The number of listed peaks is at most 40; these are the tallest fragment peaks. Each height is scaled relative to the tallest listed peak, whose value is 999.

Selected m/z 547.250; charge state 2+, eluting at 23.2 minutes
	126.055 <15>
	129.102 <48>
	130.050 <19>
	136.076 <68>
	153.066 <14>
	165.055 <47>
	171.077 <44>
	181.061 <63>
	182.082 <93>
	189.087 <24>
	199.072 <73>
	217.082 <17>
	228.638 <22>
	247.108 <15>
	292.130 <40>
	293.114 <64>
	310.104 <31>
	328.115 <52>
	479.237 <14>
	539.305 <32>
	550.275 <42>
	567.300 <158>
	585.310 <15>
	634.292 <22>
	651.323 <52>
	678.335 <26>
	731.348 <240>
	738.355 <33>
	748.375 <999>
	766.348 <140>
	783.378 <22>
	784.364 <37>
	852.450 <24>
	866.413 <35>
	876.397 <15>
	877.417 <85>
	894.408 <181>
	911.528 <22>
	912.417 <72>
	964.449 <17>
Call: ESEPGRGAQY
Reliability: 99%
Other possibilities: n/a
Modified residues: none
Intensity explained: 80%
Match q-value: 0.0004
Order not shown by the fragments: G5-A8
Labelled peaks:
182.082 y1+
651.323 y6+
748.375 y7+
877.417 y8+
964.449 y9+
217.082 b2+
784.364 b8+
912.417 b9+
292.130 y2-H2O+
293.114 y2-NH3+
634.292 y6-NH3+
731.348 y7-NH3+
199.072 b2-H2O+
328.115 b3-H2O+
766.348 b8-H2O+
894.408 b9-H2O+
189.087 a2+
567.300 int(PGRGAQ)
136.076 Imm-Y

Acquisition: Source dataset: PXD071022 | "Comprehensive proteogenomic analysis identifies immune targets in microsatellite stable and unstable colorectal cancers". The origin of the sample is Homo sapiens. Experimental condition: material: primary tumor tissue (colon); clinical group: colorectal adenocarcinoma; extract: HLA class I peptides (W6/32 immunoprecipitation). A protease was not used on the sample before the peptides were measured. Mass spectrometer used: Orbitrap Ascend.